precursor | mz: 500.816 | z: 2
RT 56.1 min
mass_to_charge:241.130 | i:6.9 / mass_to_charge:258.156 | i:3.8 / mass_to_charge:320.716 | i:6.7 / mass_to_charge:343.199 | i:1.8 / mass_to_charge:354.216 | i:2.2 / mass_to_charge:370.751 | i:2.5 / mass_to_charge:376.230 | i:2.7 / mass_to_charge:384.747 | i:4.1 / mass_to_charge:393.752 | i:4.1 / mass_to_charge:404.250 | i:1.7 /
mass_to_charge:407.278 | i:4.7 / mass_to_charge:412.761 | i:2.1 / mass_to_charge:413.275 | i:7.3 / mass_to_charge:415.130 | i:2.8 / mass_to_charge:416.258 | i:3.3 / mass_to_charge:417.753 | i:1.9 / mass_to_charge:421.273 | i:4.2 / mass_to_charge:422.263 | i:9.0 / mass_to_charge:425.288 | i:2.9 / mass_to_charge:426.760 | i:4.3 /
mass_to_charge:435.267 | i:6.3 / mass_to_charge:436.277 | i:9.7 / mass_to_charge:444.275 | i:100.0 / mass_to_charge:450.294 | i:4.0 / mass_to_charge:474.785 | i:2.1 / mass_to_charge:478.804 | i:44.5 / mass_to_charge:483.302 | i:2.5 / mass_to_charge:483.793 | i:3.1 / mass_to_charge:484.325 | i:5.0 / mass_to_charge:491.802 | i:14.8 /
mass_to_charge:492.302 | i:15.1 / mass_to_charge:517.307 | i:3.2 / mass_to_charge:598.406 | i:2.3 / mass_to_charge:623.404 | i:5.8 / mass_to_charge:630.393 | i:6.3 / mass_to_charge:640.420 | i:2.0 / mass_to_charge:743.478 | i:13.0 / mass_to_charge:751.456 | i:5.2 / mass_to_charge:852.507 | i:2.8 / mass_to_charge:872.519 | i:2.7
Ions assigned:
y(4)+	517.307
y(5)+	630.393
y(6)+	743.478
y(7)++	450.294
b(2)+	258.156
b(4)+	484.325
b(5)+	640.420
b(5)++	320.716
b(6)++	384.747
b(7)++	435.267
y(3)-H2O+	343.199
b(2)-NH3+	241.130
b(3)-NH3+	354.216
b(5)-NH3+	623.404
b(6)-NH3+	751.456
b(6)-NH3++	376.230
b(7)-NH3+	852.507
b(7)-NH3++	426.760
prec-NH3++	492.302
Peptide call: TRILRQTL (99%)
Calculated mass: 999.6189 Da
Intensity explained: 31%
Bond coverage: 7 of 7
Protein: Proteasome subunit beta type-10 (PSMB10, P40306)
Precursor neutral mass: 999.617 Da
Stretches of unproven order: none

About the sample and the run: This sample is of Homo sapiens origin. The samples were not digested with a protease. MS2 fragmentation method: CID.